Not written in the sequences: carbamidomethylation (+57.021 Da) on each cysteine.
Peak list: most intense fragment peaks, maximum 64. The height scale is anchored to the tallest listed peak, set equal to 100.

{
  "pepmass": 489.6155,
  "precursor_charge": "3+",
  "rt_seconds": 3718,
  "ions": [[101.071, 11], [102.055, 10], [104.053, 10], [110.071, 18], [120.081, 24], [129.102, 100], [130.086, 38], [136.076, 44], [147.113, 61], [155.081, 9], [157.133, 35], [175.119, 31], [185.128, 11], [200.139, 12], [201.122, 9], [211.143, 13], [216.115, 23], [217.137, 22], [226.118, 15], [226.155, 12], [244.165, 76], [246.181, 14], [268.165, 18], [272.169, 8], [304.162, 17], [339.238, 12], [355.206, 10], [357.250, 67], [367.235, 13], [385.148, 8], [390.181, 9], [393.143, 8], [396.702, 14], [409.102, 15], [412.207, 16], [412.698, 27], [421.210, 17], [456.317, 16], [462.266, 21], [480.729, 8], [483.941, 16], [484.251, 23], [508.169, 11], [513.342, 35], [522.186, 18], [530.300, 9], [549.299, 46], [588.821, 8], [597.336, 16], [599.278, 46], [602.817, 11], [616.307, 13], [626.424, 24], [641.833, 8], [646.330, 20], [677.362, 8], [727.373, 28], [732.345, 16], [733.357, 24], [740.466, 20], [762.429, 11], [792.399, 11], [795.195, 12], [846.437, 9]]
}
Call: (fo)-RAVEDKNIGPLVK, probability 0.85
Elemental formula: C64H111N19O20
Theoretical neutral mass: 1465.8253 Da
Precursor error: -0.4 ppm
Intensity explained: 40%
Cleavages seen: 9 of 12
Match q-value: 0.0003
Stretches of unproven order: R1-V3, P10-L11
Ion assignments: 102.055 imm E | 129.102 y1-18 | 130.086 y1-17 | 147.113 y1 | 246.181 y2 | 268.165 int. IGP | 355.206 b3 | 367.235 int. GPLV | 412.207 b7-18^2+ | 412.698 b7-17^2+ | 421.210 b7^2+ | 456.317 y4 | 483.941 p-17^3+ | 484.251 b4 | 513.342 y5 | 599.278 b5 | 602.817 b11-17^2+ | 626.424 y6 | 727.373 b6 | 740.466 y7

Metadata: This sample is of Mus musculus origin. Recorded for this sample: genotype: wild type; material: heart; extract: integral membrane fraction (carbonate-extracted); time: adult. The digesting enzyme was trypsin.